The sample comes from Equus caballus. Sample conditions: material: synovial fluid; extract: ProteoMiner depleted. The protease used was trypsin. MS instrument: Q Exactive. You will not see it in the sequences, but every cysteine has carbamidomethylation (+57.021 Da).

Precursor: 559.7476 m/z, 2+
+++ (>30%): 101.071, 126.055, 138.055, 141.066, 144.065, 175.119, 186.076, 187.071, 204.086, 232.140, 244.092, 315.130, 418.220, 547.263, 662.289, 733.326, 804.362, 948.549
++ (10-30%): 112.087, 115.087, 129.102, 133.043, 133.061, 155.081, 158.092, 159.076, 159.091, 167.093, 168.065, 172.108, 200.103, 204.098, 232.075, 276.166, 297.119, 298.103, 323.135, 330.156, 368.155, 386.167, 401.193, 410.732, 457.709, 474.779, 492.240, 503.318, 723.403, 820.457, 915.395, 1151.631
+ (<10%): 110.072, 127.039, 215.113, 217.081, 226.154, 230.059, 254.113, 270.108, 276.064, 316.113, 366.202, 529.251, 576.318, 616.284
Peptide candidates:
1. ADQAAN[Deamidated]EWGR - very strong
Mods: deamidation on N6 | Molecular formula: C46H67N15O18 | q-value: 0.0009
Peak identities:
y1: 175.119
y2: 232.140
y3: 418.220
y4: 547.263
y5: 662.289
y6: 733.326
y7: 804.362
b2: 187.071
b3: 315.130
b4: 386.167
y1-NH3: 158.092
y2-NH3: 215.113
y3-NH3: 401.193
y4-H2O: 529.251
y5-NH3²⁺: 323.135
y8-NH3: 915.395
y8-H2O²⁺: 457.709
b3-H2O: 297.119
b3-NH3: 298.103
b4-H2O: 368.155
a2: 159.076
internal QA-CO: 172.108
internal QA: 200.103
internal DQ: 244.092
internal AN[Deamidated]E: 316.113
immonium Q: 101.071
immonium R-NH3: 112.087
immonium W: 159.091